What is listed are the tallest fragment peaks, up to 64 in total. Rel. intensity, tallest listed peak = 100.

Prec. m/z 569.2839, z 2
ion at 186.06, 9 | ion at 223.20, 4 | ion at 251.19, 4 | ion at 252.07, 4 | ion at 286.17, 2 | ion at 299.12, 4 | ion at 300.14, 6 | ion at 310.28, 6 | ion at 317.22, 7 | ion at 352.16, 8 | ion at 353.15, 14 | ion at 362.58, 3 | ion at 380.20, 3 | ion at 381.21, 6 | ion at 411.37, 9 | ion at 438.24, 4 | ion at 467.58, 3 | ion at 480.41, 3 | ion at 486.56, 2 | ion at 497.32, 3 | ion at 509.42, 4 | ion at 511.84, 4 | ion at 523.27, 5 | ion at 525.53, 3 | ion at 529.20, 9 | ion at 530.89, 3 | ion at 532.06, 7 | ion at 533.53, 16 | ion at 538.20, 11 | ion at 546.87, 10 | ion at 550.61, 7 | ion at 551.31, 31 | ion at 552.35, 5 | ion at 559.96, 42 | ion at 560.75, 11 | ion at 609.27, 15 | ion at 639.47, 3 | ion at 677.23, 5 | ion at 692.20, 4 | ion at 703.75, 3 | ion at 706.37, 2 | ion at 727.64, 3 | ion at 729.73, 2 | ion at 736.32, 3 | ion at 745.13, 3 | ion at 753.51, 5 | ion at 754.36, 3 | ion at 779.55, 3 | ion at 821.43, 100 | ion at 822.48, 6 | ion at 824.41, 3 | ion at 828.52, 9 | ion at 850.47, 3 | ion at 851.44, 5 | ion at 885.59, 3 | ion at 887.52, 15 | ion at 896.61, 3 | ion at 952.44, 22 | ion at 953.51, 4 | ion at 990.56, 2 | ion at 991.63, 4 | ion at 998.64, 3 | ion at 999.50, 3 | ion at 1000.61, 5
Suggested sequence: [Carbamidomethyl]-KMPDIGEYK
Chance of being right: 75%
Competing matches: K[Carbamidomethyl]MPDIGEYK 15%
Localization is not certain.
Identified fragments (best match):
y2 +YK	310.28
y5 +IGE	609.27
y7 +PD	821.43
y7++	411.37
y8 +M	952.44
b1 +[Carbamidomethyl]-K	186.06
b2 +M	317.22
b4 +PD	529.20
b7 +IGE	828.52
b8 +Y	991.63
y6-H2O	706.37
b2-H2O	299.12
b2-NH3	300.14
prec-H2O++	559.96
y7 iso1	822.48
y8 iso1	953.51

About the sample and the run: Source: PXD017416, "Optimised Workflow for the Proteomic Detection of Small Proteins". The sample under study is from Bacillus subtilis subsp. subtilis str. 168. Recorded for this sample: strain: 168 trp+; material: cells; extract: trypsin digest; method: LTQ Orbitrap Elite, CID. Digestion protease: trypsin. The method of fragmentation was CID. Fragment masses are of low resolution, good to about 0.5 m/z.